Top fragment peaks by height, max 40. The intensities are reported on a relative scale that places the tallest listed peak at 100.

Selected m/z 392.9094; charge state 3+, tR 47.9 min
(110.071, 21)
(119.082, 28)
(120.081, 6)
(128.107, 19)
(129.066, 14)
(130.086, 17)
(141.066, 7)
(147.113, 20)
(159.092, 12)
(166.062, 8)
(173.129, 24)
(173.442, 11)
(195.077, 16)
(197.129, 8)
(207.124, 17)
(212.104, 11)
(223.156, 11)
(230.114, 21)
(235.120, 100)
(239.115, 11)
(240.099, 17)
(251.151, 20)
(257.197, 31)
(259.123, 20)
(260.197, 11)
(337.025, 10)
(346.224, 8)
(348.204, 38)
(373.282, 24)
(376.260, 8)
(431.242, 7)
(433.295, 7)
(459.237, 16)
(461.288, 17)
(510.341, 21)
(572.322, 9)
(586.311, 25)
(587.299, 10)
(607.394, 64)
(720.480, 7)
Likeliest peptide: VTQQLPHLLK, probability 99%
PTMs: none
Chemical formula: C54H93N15O14
Explained intensity: 35%
Cleavages seen: 6 of 9
From protein: Protein S100-A13 (S100A13, Q99584)
Protein positions: 42-51
Organism: Homo sapiens
Assigned peaks: 110.071 imm(H), 130.086 y1-NH3+, 147.113 y1+, 173.129 a2+, 260.197 y2+, 348.204 internal LPH, 373.282 y3+, 461.288 internal LPHL, 510.341 y4+, 607.394 y5+, 720.480 y6+

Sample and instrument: Sample: Homo sapiens. The spectra come from peptides that were not subjected to protease digestion. Data acquired on Orbitrap Fusion.